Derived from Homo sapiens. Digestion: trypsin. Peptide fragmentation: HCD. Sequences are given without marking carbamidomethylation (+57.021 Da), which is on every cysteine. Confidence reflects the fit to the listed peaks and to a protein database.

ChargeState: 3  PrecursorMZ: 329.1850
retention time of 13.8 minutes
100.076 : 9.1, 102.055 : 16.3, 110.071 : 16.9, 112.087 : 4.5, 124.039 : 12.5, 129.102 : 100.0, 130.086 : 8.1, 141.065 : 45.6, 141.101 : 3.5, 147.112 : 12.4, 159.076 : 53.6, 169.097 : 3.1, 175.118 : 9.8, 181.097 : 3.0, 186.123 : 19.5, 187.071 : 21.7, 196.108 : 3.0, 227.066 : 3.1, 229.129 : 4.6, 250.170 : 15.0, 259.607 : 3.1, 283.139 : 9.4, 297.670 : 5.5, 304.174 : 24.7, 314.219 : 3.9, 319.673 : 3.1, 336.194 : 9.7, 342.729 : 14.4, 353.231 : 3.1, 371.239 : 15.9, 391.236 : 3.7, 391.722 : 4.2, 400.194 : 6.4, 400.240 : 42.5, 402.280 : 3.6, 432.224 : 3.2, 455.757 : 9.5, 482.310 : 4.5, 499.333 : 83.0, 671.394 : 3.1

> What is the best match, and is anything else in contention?
GEDGKPVRK
Assignment confidence: high
Alternatives: n/a

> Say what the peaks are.
y1: 147.112
y3: 402.280
y4: 499.333
y4++: 250.170
y5++: 314.219
y6++: 342.729
y7++: 400.240
b2: 187.071
y1-H2O: 129.102
y1-NH3: 130.086
y4-NH3: 482.310
y7-H2O++: 391.236
y8-H2O++: 455.757
a2: 159.076
internal GK: 186.123
internal PVR: 353.231
Imm-E: 102.055
Imm-R-NH3: 112.087

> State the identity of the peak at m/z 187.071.
Ion b2 is the peak at m/z 187.071: the first 2 residues (GE), charge 1+.

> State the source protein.
Inverted formin-2 (INF2, Q27J81), residues 954 to 962.

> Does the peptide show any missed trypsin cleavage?
1, C-terminal to R8.

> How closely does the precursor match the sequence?
Theoretical m/z 329.1857; mass error -2.1 ppm.